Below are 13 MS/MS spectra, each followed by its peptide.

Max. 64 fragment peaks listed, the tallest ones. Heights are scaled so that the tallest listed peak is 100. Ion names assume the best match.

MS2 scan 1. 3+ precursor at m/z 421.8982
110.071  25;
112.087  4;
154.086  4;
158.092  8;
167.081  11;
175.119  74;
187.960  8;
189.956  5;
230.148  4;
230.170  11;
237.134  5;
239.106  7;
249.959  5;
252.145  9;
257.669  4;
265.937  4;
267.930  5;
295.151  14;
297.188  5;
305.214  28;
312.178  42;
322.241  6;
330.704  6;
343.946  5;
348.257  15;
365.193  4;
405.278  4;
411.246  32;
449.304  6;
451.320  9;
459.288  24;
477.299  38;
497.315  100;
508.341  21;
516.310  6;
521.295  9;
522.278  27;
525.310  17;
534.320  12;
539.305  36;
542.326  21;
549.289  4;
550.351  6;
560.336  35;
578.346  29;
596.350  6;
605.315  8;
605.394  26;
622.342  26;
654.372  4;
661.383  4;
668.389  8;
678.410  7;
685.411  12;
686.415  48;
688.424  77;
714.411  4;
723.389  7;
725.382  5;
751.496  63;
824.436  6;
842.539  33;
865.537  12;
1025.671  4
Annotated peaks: 110.07: imm H, 112.09: imm R-NH3, 158.09: y1-NH3, 175.12: y1, 295.15: y2-NH3, 305.21: cleaved tag, 312.18: y2, 348.26: a1, 365.19: int QVH, 411.25: y3, 449.30: a2, 459.29: b2-H2O, 477.30: b2, 521.30: y4-H2O, 522.28: y4-NH3, 539.31: y4, 550.35: a3, 560.34: b3-H2O, 578.35: b3, 622.34: y5-CH4SO, 661.38: b4-CH4SO, 723.39: y6-CH4SO, 725.38: b4, 824.44: y7-CH4SO
Top candidate: (tmtpro)-ATTM(ox)QVHR, probability 0.99

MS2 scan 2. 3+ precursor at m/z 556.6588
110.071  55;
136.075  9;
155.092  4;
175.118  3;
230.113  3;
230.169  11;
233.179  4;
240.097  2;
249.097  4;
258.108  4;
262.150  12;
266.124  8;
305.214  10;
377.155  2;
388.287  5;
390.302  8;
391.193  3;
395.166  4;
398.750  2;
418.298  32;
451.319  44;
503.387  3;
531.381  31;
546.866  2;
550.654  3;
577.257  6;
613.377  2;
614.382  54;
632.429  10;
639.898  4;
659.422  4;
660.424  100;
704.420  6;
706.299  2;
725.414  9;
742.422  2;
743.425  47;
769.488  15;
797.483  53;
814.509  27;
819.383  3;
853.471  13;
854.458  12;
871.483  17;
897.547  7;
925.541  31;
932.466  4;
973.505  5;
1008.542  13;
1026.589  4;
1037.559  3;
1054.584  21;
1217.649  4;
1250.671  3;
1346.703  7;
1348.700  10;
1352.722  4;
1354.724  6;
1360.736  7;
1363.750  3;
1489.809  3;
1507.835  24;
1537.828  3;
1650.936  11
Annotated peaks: 110.07: imm H, 136.08: imm Y, 230.11: int QE-CO, 240.10: int QE-H2O, 258.11: int QE, 266.12: int HQ, 305.21: cleaved tag, 377.16: int EHQ-H2O, 390.30: a1, 395.17: int EHQ, 418.30: b1, 451.32: y1, 503.39: a2, 531.38: b2, 550.65: p-H2O+++, 614.38: y2, 632.43: a3, 660.42: b3, 725.41: y3-H2O, 743.43: y3, 769.49: a4, 797.48: b4, 853.47: y4-H2O, 854.46: y4-NH3, 871.48: y4, 897.55: a5, 925.54: b5, 1008.54: y5, 1026.59: a6, 1037.56: b6-NH3, 1054.58: b6, 1217.65: b7, 1250.67: y7
Top candidate: (tmtpro)-LIEHQEYK(tmtpro), probability 0.99

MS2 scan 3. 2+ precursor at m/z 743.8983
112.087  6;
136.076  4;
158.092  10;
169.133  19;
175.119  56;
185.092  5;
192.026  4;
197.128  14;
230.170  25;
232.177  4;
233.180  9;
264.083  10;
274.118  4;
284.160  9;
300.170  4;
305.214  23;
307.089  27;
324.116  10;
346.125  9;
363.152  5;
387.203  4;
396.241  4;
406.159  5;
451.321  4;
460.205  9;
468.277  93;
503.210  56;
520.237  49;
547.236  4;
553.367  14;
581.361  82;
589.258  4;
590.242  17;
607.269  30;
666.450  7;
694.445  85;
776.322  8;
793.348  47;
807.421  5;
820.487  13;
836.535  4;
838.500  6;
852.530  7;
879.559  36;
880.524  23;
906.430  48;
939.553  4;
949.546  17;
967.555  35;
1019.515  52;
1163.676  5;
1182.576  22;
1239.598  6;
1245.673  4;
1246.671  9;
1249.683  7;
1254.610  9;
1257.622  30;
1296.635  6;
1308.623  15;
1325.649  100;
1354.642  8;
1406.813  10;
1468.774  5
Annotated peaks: 112.09: imm R-NH3, 136.08: imm Y, 158.09: y1-NH3, 169.13: int PV-CO, 175.12: y1, 185.09: int SP, 197.13: int PV, 274.12: int WS, 284.16: int SPV, 300.17: int IW, 305.21: cleaved tag, 307.09: y2-NH3, 324.12: y2, 346.13: int PVC[+45.9877], 387.20: int IWS, 406.16: y3-NH3, 468.28: b1, 503.21: y4-NH3, 520.24: y4, 553.37: a2, 581.36: b2, 589.26: y5-H2O, 590.24: y5-NH3, 607.27: y5, 666.45: a3, 694.45: b3, 776.32: y6-NH3, 793.35: y6, 852.53: a4, 880.52: b4, 906.43: y7, 949.55: b5-H2O, 967.56: b5, 1019.52: y8, 1163.68: b7
Top candidate: [+304.2071]-YIIWSPVC[+45.9877]R, probability 0.90

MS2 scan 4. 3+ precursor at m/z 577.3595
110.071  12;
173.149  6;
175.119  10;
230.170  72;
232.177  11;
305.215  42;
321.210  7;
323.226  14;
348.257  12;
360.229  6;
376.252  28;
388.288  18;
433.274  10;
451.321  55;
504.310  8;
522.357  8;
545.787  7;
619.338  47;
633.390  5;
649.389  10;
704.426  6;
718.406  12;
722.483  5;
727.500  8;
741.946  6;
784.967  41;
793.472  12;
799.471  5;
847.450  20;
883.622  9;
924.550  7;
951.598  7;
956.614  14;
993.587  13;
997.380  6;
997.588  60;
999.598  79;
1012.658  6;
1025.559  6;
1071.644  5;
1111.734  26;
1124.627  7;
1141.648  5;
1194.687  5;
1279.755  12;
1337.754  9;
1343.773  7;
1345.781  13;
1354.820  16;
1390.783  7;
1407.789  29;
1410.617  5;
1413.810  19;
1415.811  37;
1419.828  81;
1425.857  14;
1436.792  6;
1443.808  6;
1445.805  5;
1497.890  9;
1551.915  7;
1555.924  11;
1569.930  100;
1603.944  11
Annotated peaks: 305.22: cleaved tag, 348.26: a1, 376.25: b1, 433.27: b2, 451.32: y1, 504.31: b3, 619.34: b4, 718.41: b5, 847.45: b6, 883.62: y2, 1012.66: y3, 1111.73: y4, 1279.76: b7, 1354.82: y7
Top candidate: (tmtpro)-AGADVEK(tmtpro)K(tmtpro), probability 0.99

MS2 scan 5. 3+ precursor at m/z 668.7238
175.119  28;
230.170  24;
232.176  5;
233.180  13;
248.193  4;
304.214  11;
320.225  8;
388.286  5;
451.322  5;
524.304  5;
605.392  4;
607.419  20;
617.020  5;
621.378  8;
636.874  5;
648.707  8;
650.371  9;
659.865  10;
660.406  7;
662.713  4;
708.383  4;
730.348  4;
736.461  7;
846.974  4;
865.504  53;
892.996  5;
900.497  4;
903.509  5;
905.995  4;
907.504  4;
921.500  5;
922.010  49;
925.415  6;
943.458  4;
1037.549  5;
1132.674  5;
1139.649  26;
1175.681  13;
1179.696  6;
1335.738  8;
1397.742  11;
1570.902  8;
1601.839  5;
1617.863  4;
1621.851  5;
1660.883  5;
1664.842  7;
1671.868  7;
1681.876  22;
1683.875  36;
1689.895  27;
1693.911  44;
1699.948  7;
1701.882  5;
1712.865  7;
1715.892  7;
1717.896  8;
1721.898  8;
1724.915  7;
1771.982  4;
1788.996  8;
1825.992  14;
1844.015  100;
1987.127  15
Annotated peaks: 175.12: y1, 304.21: y2++, 524.30: y8+++, 607.42: y2, 662.71: p-H2O+++, 736.46: y3, 865.50: y4, 1037.55: y6, 1139.65: b5, 1397.74: b7, 1570.90: y8
Top candidate: (tmtpro)-ETK(tmtpro)GDEEK(tmtpro)R, probability 0.99

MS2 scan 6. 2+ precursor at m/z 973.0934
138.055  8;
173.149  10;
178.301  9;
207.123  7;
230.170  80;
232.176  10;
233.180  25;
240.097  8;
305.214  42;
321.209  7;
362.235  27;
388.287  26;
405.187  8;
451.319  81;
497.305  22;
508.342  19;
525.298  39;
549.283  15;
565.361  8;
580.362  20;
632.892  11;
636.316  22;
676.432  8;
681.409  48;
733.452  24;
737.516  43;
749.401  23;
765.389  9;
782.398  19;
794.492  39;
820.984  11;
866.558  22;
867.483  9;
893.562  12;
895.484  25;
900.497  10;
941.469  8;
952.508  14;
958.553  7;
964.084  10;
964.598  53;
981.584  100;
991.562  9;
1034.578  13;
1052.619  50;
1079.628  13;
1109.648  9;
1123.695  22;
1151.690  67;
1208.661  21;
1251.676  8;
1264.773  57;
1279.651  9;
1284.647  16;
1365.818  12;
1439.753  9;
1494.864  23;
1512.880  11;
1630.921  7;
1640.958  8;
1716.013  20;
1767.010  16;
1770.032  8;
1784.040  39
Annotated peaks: 305.21: cleaved tag, 451.32: y1, 580.36: y2, 632.89: b6++, 681.41: y3, 737.52: b1, 794.49: y4, 866.56: b2, 893.56: y5, 964.08: p-H2O++, 964.60: y6, 981.58: b3, 1052.62: b4, 1079.63: y7, 1123.70: a5, 1151.69: b5, 1208.66: y8, 1264.77: b6, 1365.82: b7, 1494.86: b8
Top candidate: (tmtpro)-K(tmtpro)EDAVLTEK(tmtpro), probability 0.99

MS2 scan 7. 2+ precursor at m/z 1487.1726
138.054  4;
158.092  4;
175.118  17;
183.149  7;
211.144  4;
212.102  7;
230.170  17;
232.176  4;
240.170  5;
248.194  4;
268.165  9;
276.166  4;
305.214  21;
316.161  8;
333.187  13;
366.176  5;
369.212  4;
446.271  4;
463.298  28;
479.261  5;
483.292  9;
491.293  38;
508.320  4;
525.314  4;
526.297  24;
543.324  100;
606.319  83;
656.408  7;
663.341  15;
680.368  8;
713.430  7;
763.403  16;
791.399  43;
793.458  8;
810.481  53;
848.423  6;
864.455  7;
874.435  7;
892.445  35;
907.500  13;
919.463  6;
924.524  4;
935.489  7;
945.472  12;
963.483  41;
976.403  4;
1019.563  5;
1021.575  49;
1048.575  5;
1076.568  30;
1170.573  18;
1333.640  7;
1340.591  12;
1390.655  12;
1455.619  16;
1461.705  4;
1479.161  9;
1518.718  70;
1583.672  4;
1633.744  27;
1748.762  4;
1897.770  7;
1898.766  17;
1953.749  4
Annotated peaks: 158.09: y1-NH3, 175.12: y1, 183.15: int IP-CO, 211.14: int IP, 212.10: int PN, 268.17: int PGI, 276.17: y2, 305.21: cleaved tag, 316.16: y3-NH3, 333.19: y3, 366.18: int PNPG, 369.21: int PIGT, 446.27: y4, 463.30: a1, 479.26: int PNPGI, 491.29: b1, 525.31: y5-H2O, 526.30: y5-NH3, 543.32: y5, 606.32: b2, 656.41: y6, 663.34: b3, 713.43: y7, 763.40: a4, 791.40: b4, 793.46: y8-NH3, 810.48: y8, 864.46: a5, 874.44: b5-H2O, 892.45: b5, 907.50: y9-NH3, 924.52: y9, 935.49: a6, 945.47: b6-H2O, 963.48: b6, 1021.58: y10, 1048.58: a7, 1076.57: b7, 1170.57: y11, 1333.64: y12, 1340.59: b9, 1390.66: y13, 1455.62: b10, 1461.71: y14, 1518.72: y15, 1583.67: b12, 1633.74: y16, 1748.76: y17, 1897.77: y18
Top candidate: [+304.2071]-WDGQTAIC[+45.9877]DDGAGYC[+45.9877]PNPGIPIGTR, probability 0.90

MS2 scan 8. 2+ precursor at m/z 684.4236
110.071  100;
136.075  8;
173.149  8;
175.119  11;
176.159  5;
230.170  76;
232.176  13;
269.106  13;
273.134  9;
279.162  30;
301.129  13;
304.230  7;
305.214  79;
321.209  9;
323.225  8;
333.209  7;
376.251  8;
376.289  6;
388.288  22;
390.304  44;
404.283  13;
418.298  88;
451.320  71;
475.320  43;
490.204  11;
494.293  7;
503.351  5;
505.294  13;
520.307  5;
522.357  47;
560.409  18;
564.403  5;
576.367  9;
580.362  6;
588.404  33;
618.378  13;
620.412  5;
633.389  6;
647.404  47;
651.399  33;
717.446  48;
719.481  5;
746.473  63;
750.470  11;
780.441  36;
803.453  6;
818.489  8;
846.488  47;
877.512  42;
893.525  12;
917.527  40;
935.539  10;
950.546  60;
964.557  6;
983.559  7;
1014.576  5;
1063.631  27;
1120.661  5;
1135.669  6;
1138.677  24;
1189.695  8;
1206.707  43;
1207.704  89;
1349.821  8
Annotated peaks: 305.21: cleaved tag, 390.30: a1, 418.30: b1, 451.32: y1, 475.32: b2, 522.36: y2, 560.41: a3, 588.40: b3, 633.39: y3-H2O, 651.40: y3, 717.45: b4, 780.44: y4, 818.49: a5, 846.49: b5, 893.53: y5, 917.53: b6, 950.55: y6
Top candidate: (tmtpro)-LGLEEAK(tmtpro), probability 0.99

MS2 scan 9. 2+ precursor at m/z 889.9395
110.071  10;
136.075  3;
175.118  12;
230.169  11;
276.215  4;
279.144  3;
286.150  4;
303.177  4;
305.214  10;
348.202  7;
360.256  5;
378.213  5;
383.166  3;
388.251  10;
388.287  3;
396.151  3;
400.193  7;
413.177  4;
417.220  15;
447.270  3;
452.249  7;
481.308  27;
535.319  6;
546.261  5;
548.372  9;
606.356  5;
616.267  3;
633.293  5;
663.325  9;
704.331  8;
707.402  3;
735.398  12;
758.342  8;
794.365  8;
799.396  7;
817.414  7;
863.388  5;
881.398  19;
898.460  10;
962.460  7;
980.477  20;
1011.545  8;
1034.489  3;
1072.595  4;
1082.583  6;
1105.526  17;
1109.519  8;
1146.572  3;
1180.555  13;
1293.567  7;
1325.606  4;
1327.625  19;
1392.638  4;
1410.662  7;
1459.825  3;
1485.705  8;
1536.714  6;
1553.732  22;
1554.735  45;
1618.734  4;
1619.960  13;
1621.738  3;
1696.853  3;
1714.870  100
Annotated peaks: 136.08: imm Y, 175.12: y1, 286.15: y2-NH3, 303.18: y2, 305.21: cleaved tag, 400.19: y3-NH3, 417.22: y3, 452.25: b1, 535.32: b2-CH4SO, 546.26: y4, 606.36: b3-CH4SO, 616.27: y5-NH3, 633.29: y5, 704.33: y6, 735.40: b4-CH4SO, 799.40: b4, 817.41: y7, 898.46: b5-CH4SO, 962.46: b5, 980.48: y8, 1011.55: b6-CH4SO, 1082.58: b7-CH4SO, 1109.52: y9, 1146.57: b7, 1180.56: y10, 1327.63: y11
Top candidate: (tmtpro)-M(ox)FAEYLASENQR, probability 0.99

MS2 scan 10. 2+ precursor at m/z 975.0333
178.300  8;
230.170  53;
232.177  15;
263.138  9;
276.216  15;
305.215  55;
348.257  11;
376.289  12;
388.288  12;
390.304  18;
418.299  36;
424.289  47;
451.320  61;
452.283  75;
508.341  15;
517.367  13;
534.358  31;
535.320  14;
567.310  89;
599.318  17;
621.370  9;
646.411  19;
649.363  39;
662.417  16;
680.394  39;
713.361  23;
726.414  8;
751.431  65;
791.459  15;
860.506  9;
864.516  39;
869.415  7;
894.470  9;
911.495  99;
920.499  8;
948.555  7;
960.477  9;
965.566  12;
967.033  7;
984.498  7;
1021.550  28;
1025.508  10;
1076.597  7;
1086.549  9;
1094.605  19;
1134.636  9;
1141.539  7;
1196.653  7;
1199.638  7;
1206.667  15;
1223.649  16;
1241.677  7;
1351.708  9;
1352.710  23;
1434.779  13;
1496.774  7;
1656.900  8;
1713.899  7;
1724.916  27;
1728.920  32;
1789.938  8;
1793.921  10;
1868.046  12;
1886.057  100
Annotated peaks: 305.22: cleaved tag, 424.29: a1, 451.32: y1, 452.28: b1, 534.36: y2-CH4SO, 567.31: b2, 662.42: y3-CH4SO, 680.39: b3, 726.41: y3, 751.43: b4, 791.46: y4-CH4SO, 864.52: b5, 920.50: y5-CH4SO, 965.57: b6, 984.50: y5, 1021.55: y6-CH4SO, 1076.60: b7-H2O, 1094.61: b7, 1134.64: y7-CH4SO, 1223.65: b8, 1351.71: b9
Top candidate: (tmtpro)-FDLALTEEQM(ox)K(tmtpro), probability 0.99

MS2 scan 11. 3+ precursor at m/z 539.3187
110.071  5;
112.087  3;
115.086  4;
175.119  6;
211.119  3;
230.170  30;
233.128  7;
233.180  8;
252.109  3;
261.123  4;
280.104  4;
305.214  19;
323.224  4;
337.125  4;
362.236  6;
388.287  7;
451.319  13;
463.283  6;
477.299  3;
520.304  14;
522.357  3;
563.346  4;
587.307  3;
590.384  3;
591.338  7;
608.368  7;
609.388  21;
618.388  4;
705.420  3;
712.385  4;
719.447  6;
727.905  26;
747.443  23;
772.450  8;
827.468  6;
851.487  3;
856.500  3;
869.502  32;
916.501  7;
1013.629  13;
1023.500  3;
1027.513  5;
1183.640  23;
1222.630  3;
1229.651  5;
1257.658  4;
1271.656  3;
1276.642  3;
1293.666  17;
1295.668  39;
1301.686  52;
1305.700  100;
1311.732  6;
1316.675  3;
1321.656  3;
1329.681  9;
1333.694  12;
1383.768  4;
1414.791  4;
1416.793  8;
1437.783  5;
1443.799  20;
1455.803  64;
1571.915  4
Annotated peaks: 112.09: imm R-NH3, 305.21: cleaved tag, 362.24: b1, 451.32: y1, 463.28: b2, 520.30: b3, 563.35: a4, 591.34: b4, 609.39: y3, 719.45: a5, 747.44: b5, 772.45: y4, 827.47: b6-NH3, 851.49: y5-H2O, 869.50: y5
Top candidate: (tmtpro)-GTGARPYTGK(tmtpro), probability 0.99

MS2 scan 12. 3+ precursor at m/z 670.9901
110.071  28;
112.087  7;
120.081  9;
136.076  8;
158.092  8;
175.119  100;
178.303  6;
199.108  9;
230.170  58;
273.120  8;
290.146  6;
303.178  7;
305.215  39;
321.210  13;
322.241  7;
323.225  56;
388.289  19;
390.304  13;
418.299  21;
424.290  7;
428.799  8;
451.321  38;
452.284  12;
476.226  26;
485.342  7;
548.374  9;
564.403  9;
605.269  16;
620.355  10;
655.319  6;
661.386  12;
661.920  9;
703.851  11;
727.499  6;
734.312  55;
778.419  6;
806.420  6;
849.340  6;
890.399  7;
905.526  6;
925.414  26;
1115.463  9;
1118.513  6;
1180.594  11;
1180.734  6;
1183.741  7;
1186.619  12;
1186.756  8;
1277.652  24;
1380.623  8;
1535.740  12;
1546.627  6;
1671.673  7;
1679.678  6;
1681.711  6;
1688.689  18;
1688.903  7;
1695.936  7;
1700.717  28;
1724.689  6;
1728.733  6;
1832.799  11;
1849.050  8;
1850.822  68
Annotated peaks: 112.09: imm R-NH3, 120.08: imm F, 158.09: y1-NH3, 175.12: y1, 273.12: y2-NH3, 290.15: y2, 305.22: cleaved tag, 424.29: a1, 452.28: b1, 476.23: y3, 605.27: y4, 703.85: b6++, 734.31: y5, 806.42: int EK[+304.2071]DE, 849.34: y6, 1277.65: b5, 1535.74: b7
Top candidate: [+304.2071]-FC[+45.9877]EK[+304.2071]DEEWDR, probability 0.90

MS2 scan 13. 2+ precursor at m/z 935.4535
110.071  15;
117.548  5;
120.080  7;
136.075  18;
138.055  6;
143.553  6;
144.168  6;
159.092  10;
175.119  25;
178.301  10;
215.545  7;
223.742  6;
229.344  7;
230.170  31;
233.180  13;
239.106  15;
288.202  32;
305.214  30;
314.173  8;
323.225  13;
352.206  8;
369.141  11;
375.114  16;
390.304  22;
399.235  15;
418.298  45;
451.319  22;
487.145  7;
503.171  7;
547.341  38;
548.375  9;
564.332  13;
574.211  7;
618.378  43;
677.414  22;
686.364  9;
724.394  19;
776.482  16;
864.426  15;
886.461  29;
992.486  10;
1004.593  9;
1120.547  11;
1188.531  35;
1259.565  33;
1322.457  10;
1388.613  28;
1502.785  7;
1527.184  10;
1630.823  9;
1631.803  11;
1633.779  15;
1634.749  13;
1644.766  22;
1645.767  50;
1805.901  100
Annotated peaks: 159.09: imm W, 175.12: y1, 288.20: y2, 305.21: cleaved tag, 375.11: int PC[+45.9877]Q, 390.30: a1, 399.24: y3-H2O, 418.30: b1, 503.17: int PC[+45.9877]QQ, 547.34: b2, 618.38: b3, 686.36: y5-CH4SO, 864.43: b5, 992.49: b6, 1120.55: b7, 1188.53: y9-CH4SO, 1259.57: y10-CH4SO, 1388.61: y11-CH4SO
Top candidate: [+304.2071]-LEAPC[+45.9877]QQWM[+15.9949]ELR, probability 0.90

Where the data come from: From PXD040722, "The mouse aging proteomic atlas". Taxon: Mus musculus. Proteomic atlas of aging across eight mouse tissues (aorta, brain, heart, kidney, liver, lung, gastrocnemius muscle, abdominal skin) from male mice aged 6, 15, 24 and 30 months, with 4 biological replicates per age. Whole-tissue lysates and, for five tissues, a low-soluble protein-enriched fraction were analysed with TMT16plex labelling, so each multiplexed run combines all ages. Enzyme used for proteolysis: trypsin. Mass spectrometer used: Orbitrap Fusion Lumos.